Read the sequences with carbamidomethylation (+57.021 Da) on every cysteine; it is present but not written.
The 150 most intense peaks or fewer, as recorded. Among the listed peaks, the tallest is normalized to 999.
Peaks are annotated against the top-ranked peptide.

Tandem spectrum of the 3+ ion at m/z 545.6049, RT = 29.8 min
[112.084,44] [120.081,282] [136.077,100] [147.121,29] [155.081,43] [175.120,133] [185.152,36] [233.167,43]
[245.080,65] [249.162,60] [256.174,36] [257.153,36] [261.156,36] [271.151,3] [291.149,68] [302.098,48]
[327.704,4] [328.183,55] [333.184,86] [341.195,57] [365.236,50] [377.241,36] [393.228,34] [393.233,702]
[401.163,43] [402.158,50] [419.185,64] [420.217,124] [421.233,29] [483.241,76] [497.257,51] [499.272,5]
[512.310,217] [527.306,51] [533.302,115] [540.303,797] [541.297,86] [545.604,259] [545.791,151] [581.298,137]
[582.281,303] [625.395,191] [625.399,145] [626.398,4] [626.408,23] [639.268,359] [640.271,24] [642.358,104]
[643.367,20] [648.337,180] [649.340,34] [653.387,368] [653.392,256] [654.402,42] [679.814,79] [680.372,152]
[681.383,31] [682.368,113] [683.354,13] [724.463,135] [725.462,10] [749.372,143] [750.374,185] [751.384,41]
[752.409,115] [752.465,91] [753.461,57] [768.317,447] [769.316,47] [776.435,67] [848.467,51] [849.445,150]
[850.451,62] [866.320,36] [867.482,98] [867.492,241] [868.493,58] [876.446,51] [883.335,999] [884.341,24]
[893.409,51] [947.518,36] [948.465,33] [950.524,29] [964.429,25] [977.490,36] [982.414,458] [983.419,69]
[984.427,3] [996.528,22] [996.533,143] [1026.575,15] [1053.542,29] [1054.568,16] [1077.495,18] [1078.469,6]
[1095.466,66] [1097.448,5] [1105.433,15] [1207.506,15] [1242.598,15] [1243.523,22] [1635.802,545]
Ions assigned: y1 at 175.120, y3 at 419.185, y5 at 639.268, y6 at 768.317, y7 at 883.335, y8 at 982.414, y9 at 1095.466, y10 at 1242.598, b2 at 256.174, b3 at 393.233, b4 at 540.303, b5 at 653.387, b6 at 752.465, b7 at 867.482, b8 at 996.528, b9 at 1053.542, y3-H2O at 401.163, y3-NH3 at 402.158, y7-NH3 at 866.320, y8-H2O at 964.429, y9-H2O at 1077.495, y9-NH3 at 1078.469, b2-NH3²⁺ at 120.081, b7-H2O at 849.445, a3 at 365.236, a4 at 512.310, a5 at 625.395, a6 at 724.463, precursor³⁺ at 545.604, int(FL-CO) at 233.167, int(DE) at 245.080, int(FL) at 261.156, int(DEG) at 302.098, int(LVD) at 328.183, imm(R-NH3) at 112.084, imm(Y) at 136.077, b4 M+1 at 541.297, a5 M+1 at 626.398, a5 M+1 at 626.408, y5 M+1 at 640.271, a6 M+1 at 725.462, b6 M+1 at 753.461, y6 M+1 at 769.316, b7-H2O M+1 at 850.451, b7 M+1 at 868.493, y7 M+1 at 884.341, y8 M+1 at 983.419, y8 M+2 at 984.427
Plausible peptides:
1. RVHFLVDEGYEDR | highly likely, 90%
Molecular formula: C72H107N21O23
Precursor mass error: +4.9 ppm
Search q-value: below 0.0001
Residues whose order the peaks leave open: R1-V2, E11-D12

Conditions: The digest was prepared with trypsin.